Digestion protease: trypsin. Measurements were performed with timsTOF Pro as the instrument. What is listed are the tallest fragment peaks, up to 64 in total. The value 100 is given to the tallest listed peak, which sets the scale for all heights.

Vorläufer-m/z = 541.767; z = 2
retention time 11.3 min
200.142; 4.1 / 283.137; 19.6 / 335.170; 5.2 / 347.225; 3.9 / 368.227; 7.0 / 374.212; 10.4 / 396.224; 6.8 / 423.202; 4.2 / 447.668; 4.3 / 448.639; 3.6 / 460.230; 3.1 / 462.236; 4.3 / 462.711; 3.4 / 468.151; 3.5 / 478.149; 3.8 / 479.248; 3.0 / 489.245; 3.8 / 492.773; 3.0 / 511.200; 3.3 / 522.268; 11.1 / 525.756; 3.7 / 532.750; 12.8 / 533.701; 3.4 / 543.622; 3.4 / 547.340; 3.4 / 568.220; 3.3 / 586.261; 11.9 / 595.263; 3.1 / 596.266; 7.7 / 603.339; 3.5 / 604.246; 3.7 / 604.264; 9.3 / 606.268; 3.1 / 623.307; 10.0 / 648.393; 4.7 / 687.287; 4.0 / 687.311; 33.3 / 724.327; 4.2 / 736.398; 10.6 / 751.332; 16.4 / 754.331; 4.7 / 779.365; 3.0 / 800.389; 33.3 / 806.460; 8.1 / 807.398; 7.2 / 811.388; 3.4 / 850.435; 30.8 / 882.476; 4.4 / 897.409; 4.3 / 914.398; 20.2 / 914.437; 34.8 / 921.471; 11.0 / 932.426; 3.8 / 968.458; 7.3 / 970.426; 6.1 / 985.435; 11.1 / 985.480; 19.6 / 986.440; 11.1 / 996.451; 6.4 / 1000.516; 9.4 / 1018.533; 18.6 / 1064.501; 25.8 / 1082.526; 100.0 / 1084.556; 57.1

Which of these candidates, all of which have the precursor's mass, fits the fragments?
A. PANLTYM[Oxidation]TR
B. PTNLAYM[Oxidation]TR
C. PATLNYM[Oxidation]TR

A (PANLTYM[Oxidation]TR).

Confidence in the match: 99%
Labelled peaks: 283.137: b3, 368.227: a4, 396.224: b4, 423.202: y3, 522.268: y4-CH4SO, 586.261: y4, 687.311: y5, 736.398: y6-CH4SO, 800.389: y6, 850.435: y7-CH4SO, 897.409: y7-NH3, 914.437: y7, 921.471: y8-CH4SO, 968.458: y8-NH3, 985.480: y8, 1082.526: precursor